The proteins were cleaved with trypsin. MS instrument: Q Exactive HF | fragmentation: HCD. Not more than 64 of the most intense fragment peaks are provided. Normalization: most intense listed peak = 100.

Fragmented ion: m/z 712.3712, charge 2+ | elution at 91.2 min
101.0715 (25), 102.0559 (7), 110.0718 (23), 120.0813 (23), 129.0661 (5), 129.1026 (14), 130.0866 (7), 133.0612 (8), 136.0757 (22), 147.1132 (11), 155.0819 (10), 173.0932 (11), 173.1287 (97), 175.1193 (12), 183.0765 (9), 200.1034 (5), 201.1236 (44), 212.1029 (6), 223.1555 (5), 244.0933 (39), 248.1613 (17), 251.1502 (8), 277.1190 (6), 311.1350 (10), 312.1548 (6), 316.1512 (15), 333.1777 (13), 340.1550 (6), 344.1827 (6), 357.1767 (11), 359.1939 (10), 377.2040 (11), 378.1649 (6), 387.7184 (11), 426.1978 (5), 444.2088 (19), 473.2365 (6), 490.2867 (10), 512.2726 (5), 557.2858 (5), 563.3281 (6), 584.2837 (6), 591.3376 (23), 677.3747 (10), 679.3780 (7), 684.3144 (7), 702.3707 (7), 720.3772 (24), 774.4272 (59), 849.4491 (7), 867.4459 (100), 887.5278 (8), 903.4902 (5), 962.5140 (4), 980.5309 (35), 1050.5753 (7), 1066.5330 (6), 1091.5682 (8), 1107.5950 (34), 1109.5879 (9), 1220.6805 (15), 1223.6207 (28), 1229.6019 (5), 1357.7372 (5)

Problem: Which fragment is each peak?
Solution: 101.0715 Imm-Q; 102.0559 Imm-E; 120.0813 Imm-F; 129.1026 y1-H2O; 130.0866 y1-NH3; 147.1132 y1; 173.1287 a2; 201.1236 b2; 244.0933 int DQ; 248.1613 y2; 277.1190 int FE; 316.1512 b3; 344.1827 int ETL; 357.1767 int LDQ; 359.1939 y3-H2O; 377.2040 y3; 378.1649 int FET; 426.1978 b4-H2O; 444.2088 b4; 490.2867 y4; 591.3376 y5; 702.3707 y6-H2O; 720.3772 y6; 867.4459 y7; 962.5140 y8-H2O; 980.5309 y8; 1091.5682 y9-NH3; 1223.6207 y10

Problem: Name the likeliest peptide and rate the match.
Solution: SLDQIFETLETK (0.99)

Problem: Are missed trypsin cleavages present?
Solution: Zero missed sites.

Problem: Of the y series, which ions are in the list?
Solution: y1, y2, y3, y4, y5, y6, y7, y8 and y10.

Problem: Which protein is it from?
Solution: Cell division cycle-associated protein 4 (CDCA4, Q9BXL8), residues 161 to 172.